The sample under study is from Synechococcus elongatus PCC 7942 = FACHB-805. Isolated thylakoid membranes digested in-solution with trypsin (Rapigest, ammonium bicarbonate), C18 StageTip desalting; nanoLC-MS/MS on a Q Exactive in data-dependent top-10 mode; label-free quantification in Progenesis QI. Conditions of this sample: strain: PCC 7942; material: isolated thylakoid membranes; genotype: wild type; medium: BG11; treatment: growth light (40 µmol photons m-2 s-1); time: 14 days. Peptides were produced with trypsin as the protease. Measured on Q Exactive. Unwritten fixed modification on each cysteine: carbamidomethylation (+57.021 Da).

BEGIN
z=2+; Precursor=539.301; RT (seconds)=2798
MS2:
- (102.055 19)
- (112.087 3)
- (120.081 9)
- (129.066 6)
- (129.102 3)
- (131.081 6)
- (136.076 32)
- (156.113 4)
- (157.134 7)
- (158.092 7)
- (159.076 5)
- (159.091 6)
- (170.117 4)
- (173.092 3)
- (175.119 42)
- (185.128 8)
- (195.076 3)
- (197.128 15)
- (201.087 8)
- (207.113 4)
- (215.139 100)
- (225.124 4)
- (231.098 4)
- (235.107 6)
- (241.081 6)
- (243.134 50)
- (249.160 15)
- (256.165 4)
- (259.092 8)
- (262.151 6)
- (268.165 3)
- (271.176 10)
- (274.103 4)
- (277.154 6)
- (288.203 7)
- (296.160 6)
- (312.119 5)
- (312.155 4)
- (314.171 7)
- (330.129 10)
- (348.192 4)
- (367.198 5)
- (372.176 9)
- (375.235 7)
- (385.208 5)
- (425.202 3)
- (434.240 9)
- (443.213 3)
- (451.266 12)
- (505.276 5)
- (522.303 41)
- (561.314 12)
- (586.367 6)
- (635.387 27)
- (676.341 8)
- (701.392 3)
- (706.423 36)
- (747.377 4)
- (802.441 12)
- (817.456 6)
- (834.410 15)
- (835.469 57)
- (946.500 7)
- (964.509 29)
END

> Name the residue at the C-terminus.
R, arginine.

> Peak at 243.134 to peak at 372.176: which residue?
The gap amounts to 129.042; the matching residue is glutamate (E) at residue mass 129.043.

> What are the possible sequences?
IEEAIAYLR
P(correct): 0.99
Alternatives: nothing close

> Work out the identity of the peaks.
102.055 [imm. E]; 112.087 [imm. R-17]; 136.076 [imm. Y]; 157.134 [int(AI-28)]; 158.092 [y1-17]; 173.092 [int(EA-28)]; 175.119 [y1]; 185.128 [int(AI)]; 201.087 [int(EA)]; 207.113 [int(AY-28)]; 215.139 [a2]; 225.124 [b2-18]; 231.098 [int(EE-28)]; 235.107 [int(AY)]; 241.081 [int(EE-18)]; 243.134 [b2]; 249.160 [int(YL-28)]; 256.165 [int(AIA)]; 259.092 [int(EE)]; 271.176 [y2-17]; 277.154 [int(YL)]; 288.203 [y2]; 296.160 [int(EAI-18)]; 312.119 [int(EEA-18)]; 314.171 [int(EAI)]; 330.129 [int(EEA)]; 348.192 [int(IAY)]; 372.176 [b3]; 385.208 [int(EAIA)]; 425.202 [b4-18]; 434.240 [y3-17]; 443.213 [b4]; 451.266 [y3]; 505.276 [y4-17]; 522.303 [y4]; 635.387 [y5]; 706.423 [y6]; 817.456 [y7-18]; 835.469 [y7]; 946.500 [y8-18]; 964.509 [y8]

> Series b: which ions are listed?
b2, b3 and b4.

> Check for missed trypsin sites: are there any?
Zero.